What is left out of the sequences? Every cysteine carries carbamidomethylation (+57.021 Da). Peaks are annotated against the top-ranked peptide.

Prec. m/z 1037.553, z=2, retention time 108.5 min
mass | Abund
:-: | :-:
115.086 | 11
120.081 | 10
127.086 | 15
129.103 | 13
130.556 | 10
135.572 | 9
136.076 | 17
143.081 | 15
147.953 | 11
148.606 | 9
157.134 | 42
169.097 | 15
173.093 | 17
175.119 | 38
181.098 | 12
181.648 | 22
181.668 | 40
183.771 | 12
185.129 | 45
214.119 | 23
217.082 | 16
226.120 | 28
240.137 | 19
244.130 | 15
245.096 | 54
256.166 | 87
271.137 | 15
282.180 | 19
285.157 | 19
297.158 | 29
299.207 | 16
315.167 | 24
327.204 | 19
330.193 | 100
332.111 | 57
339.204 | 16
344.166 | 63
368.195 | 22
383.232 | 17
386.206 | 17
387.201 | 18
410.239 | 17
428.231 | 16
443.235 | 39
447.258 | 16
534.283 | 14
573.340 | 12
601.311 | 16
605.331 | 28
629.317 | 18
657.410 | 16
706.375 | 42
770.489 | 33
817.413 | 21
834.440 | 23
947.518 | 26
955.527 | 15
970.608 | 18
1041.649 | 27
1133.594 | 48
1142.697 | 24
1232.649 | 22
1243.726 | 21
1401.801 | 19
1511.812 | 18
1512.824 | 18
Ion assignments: 447.258 is y4 | 534.283 is y5 | 605.331 is y6 | 706.375 is y7 | 834.440 is y8 | 947.518 is y9 | 1133.594 is y10 | 1232.649 is y11 | 185.129 is b2 | 256.166 is b3 | 327.204 is b4 | 129.103 is y1-H2O | 817.413 is y8-NH3 | 157.134 is a2 | 299.207 is a4 | 214.119 is internal AAA | 226.120 is internal AAT-H2O | 244.130 is internal AAT | 315.167 is internal AAAT | 344.166 is internal PM[Oxidation]V | 428.231 is internal WLQ | 443.235 is internal PM[Oxidation]VV | 629.317 is internal PM[Oxidation]VVW
Peptide candidates:
  ALAAATPM[Oxidation]VVWLQTASTQAK (0.99)
Modifications: oxidation on M8
Molecular formula: C92H152N24O28S
Calculated mass: 2073.0929 Da
Matched intensity: 42%
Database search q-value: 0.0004
Species: Mycobacterium tuberculosis
Measured neutral mass: 2073.091 Da
Stretches of unproven order: A1-L2, A5-V9, T17-K20
Further peaks fit a co-eluting peptide: TDDVAGDGTTTATVLAQALVR, charge 2, m/z 1038.03; its peaks: 175.119 is y1 | 217.082 is b2 | 332.111 is b3 | 657.410 is y6 | 770.489 is y7 | 970.608 is y9 | 1041.649 is y10 | 1142.697 is y11 | 1401.801 is y14

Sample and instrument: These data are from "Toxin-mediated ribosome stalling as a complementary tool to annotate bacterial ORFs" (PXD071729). The sample is from Mycobacterium tuberculosis H37Rv. Enzyme used for proteolysis: trypsin. The instrument in this experiment was Orbitrap Eclipse.